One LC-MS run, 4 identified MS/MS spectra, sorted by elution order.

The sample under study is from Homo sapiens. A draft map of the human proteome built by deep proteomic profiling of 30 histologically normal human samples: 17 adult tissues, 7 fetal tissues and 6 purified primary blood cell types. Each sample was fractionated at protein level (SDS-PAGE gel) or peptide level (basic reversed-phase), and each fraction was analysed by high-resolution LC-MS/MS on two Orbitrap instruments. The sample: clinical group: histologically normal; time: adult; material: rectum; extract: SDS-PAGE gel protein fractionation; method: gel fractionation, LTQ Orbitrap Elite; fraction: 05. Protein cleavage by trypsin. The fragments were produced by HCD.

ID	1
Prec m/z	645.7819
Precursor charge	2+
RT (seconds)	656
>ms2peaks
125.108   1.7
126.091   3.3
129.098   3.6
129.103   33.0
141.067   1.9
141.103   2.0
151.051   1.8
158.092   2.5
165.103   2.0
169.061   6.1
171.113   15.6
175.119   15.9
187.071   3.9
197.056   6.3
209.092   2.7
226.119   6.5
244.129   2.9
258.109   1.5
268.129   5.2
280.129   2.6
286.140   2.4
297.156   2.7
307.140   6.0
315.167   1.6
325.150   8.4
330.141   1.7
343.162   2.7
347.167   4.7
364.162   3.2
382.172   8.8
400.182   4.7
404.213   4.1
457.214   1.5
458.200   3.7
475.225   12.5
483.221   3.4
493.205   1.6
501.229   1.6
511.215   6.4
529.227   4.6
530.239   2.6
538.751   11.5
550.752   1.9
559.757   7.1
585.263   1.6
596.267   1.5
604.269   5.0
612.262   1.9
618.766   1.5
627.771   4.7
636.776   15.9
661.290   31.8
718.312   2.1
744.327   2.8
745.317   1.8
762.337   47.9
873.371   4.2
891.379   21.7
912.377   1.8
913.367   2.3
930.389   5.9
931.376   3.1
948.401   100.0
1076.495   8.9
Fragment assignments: 175.119 (y1+) | 347.167 (y3+) | 475.225 (y4+) | 604.269 (y5+) | 661.290 (y6+) | 762.337 (y7+) | 891.379 (y8+) | 948.401 (y9+) | 1076.495 (y10+) | 538.751 (y10++) | 596.267 (y11++) | 343.162 (b3+) | 400.182 (b4+) | 529.227 (b5+) | 158.092 (y1-NH3+) | 330.141 (y3-NH3+) | 457.214 (y4-H2O+) | 458.200 (y4-NH3+) | 744.327 (y7-H2O+) | 745.317 (y7-NH3+) | 873.371 (y8-H2O+) | 930.389 (y9-H2O+) | 931.376 (y9-NH3+) | 530.239 (y10-NH3++) | 197.056 (b2-H2O+) | 325.150 (b3-H2O+) | 382.172 (b4-H2O+) | 511.215 (b5-H2O+) | 612.262 (b6-H2O+) | 187.071 (a2+) | 315.167 (a3+) | 501.229 (a5+) | 636.776 (parent-H2O++) | 244.129 (internal DK) | 258.109 (internal EQ)
Assignment: (ac)-GDKGETGEQGDR, probability 99%
Molecular formula: C49H79N17O24; Bond coverage: 10 of 11; Protein match: Collagen alpha-1(I) chain (COL1A1, P02452); Species: Homo sapiens

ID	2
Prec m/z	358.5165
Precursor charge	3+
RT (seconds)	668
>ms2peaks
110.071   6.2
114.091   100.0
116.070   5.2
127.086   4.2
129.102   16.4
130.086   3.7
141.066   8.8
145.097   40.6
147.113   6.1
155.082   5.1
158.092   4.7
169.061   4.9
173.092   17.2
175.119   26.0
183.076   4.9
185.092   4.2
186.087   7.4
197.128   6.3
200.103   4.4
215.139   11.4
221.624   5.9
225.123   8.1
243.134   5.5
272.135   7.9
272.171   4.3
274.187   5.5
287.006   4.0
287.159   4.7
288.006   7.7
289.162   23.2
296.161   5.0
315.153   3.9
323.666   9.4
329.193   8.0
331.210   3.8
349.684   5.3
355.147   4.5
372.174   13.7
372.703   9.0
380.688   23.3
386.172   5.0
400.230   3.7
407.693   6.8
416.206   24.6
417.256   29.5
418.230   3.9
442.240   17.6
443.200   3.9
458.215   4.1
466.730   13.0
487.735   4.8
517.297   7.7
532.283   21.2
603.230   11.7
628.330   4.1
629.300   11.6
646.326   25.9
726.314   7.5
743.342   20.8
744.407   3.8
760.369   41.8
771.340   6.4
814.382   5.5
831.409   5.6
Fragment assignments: 175.119 (y1+) | 289.162 (y2+) | 417.256 (y3+) | 532.283 (y4+) | 646.326 (y5+) | 323.666 (y5++) | 760.369 (y6+) | 380.688 (y6++) | 831.409 (y7+) | 416.206 (y7++) | 466.730 (y8++) | 243.134 (b2+) | 158.092 (y1-NH3+) | 272.135 (y2-NH3+) | 400.230 (y3-NH3+) | 629.300 (y5-NH3+) | 315.153 (y5-NH3++) | 743.342 (y6-NH3+) | 372.174 (y6-NH3++) | 814.382 (y7-NH3+) | 407.693 (y7-NH3++) | 458.215 (y8-NH3++) | 225.123 (b2-H2O+) | 296.161 (b3-H2O+) | 114.091 (a1+) | 215.139 (a2+) | 145.097 (internal TA-CO) | 155.082 (internal TA-H2O) | 173.092 (internal TA) | 186.087 (internal AN)
Assignment: (ac)-VTANNDKNR, probability 99%
Molecular formula: C42H72N16O17; Bond coverage: 8 of 8; Protein match: Filamin-A (FLNA, P21333); Species: Homo sapiens

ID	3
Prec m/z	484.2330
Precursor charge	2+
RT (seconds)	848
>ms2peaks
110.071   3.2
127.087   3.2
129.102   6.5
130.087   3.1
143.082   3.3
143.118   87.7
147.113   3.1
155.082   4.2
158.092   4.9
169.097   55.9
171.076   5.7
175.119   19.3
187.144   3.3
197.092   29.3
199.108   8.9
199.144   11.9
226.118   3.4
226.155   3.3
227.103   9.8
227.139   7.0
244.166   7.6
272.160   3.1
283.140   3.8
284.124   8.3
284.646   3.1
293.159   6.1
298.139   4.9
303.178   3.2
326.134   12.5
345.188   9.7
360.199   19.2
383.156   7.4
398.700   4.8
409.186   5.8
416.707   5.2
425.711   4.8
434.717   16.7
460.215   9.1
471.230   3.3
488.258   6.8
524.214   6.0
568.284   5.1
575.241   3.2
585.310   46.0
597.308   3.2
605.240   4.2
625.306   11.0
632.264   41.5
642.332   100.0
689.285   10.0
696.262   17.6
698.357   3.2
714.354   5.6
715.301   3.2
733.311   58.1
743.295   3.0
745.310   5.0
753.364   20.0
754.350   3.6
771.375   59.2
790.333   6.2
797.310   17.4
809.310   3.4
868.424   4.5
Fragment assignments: 175.119 (y1+) | 303.178 (y2+) | 360.199 (y3+) | 488.258 (y4+) | 585.310 (y5+) | 293.159 (y5++) | 642.332 (y6+) | 771.375 (y7+) | 868.424 (y8+) | 434.717 (y8++) | 197.092 (b2+) | 326.134 (b3+) | 383.156 (b4+) | 158.092 (y1-NH3+) | 471.230 (y4-NH3+) | 568.284 (y5-NH3+) | 284.646 (y5-NH3++) | 625.306 (y6-NH3+) | 753.364 (y7-H2O+) | 754.350 (y7-NH3+) | 425.711 (y8-H2O++) | 169.097 (a2+) | 298.139 (a3+) | 127.087 (internal GP-CO) | 155.082 (internal GP) | 199.108 (internal PE-CO) | 226.118 (internal PQ) | 227.103 (internal PE) | 283.140 (internal GPQ) | 284.124 (internal PEG)
Assignment: (ac)-GPEGPQGQR, probability 99%
Molecular formula: C39H62N14O15; Bond coverage: 8 of 8; Protein match: Collagen alpha-2(V) chain (COL5A2, P05997); Species: Homo sapiens

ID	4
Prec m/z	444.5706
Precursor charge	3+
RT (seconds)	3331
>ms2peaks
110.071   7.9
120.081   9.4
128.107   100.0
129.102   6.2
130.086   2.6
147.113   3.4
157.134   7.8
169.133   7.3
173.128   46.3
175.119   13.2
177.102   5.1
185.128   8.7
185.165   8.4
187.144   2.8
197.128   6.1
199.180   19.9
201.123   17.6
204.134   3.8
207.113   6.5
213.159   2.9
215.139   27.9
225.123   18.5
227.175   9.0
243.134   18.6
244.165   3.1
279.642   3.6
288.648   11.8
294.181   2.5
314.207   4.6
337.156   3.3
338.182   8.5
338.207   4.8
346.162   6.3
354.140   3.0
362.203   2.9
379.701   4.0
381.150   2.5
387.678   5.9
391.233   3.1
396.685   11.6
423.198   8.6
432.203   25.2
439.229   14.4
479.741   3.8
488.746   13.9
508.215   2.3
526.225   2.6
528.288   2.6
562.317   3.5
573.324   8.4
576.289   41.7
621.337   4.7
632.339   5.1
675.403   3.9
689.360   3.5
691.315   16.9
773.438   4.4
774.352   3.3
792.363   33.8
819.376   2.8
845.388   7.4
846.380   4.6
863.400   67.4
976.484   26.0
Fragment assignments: 175.119 (y1+) | 338.182 (y2+) | 439.229 (y3+) | 576.289 (y4+) | 288.648 (y4++) | 691.315 (y5+) | 346.162 (y5++) | 792.363 (y6+) | 396.685 (y6++) | 863.400 (y7+) | 432.203 (y7++) | 976.484 (y8+) | 488.746 (y8++) | 243.134 (b2+) | 279.642 (y4-H2O++) | 337.156 (y5-H2O++) | 774.352 (y6-H2O+) | 387.678 (y6-H2O++) | 845.388 (y7-H2O+) | 846.380 (y7-NH3+) | 423.198 (y7-H2O++) | 479.741 (y8-H2O++) | 225.123 (b2-H2O+) | 338.207 (b3-H2O+) | 128.107 (a1+) | 215.139 (a2+) | 157.134 (internal IA-CO) | 173.128 (internal SI-CO) | 185.128 (internal IA) | 199.180 (internal II-CO) | 201.123 (internal SI) | 227.175 (internal II) | 314.207 (internal SII) | 354.140 (internal TDH) | 110.071 (imm(H))
Assignment: (ac)-LSIIATDHTYR, probability 99%
Molecular formula: C59H94N16O19; Bond coverage: 9 of 10; Protein match: Collagen alpha-1(VI) chain (COL6A1, P12109); Species: Homo sapiens